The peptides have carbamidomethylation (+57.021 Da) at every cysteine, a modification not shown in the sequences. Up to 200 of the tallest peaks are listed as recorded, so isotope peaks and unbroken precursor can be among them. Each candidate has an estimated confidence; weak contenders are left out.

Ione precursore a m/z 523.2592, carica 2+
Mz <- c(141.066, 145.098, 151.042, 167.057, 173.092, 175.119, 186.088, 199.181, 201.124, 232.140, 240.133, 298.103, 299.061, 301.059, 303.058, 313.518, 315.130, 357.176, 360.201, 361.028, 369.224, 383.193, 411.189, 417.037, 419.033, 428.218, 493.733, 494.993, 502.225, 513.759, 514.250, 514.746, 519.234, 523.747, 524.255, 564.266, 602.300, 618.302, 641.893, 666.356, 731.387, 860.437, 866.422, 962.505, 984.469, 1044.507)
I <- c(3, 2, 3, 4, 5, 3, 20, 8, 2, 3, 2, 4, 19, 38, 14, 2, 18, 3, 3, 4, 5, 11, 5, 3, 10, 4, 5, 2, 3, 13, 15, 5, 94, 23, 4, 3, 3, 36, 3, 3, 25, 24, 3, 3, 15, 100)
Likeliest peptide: ANELVPCSR [99%]
Calculated mass: 1044.5022 Da
Precursor error: +1.5 ppm
Residues the ladder does not order: A1-N2, P6-S8
Fragment matches: 175.12 y1 | 186.09 b2 | 298.10 b3-NH3 | 315.13 b3 | 357.18 int NEL | 411.19 b4-NH3 | 428.22 b4 | 514.25 precursor-H2O++ | 514.75 precursor-NH3++ | 519.23 y4 | 618.30 y5 | 731.39 y6 | 860.44 y7

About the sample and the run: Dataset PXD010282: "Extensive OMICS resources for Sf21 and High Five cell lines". Organisms in this study: Spodoptera frugiperda and Trichoplusia ni. Conditions of this sample: strain: High Five; material: cells; extract: tryptic peptides, high pH reversed-phase prefractionated; method: MaxQuant Andromeda peak list, HCD FTMS. Proteins were cut into peptides with trypsin. Fragment peaks have been charge-reduced to 1+ wherever their charge could be determined.